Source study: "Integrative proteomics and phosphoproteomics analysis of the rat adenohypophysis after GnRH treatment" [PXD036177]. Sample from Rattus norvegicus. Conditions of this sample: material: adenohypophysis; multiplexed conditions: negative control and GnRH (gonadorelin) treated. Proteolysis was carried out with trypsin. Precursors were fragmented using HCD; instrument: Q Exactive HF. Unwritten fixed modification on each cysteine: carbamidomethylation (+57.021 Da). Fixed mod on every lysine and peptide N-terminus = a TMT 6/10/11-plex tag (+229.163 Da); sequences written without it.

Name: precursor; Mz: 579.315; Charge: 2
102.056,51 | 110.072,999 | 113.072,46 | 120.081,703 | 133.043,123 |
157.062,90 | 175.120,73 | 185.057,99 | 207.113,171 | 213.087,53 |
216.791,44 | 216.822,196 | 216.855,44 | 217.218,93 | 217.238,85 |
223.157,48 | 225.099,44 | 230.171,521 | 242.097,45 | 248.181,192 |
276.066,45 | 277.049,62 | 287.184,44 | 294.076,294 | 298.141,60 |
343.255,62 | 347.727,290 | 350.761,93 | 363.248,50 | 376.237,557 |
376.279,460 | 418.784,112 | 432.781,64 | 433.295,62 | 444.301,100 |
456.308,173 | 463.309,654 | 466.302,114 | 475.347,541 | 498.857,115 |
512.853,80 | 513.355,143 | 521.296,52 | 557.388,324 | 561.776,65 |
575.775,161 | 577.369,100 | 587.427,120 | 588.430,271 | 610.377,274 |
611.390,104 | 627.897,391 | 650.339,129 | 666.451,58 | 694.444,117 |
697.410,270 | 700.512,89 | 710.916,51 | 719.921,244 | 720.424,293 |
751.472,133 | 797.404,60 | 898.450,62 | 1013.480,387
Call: LTLHGLCD (0.99)
Molecular formula: C47[13C]4H85N12[15N]O15S | Matched intensity: 32% | Bond coverage: 6 of 7 | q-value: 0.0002 | Organism: Rattus norvegicus | Order not fixed by the main ion series: C7-D8
What each peak is: 294.076 is y2, 343.255 is b1, 444.301 is b2, 557.388 is b3, 694.444 is b4, 347.727 is b4^2, 751.472 is b5, 376.237 is b5^2, 432.781 is b6^2, 276.066 is y2-H2O, 666.451 is a4, 110.072 is H immonium, 133.043 is C(cam) immonium, 230.171 is tag ion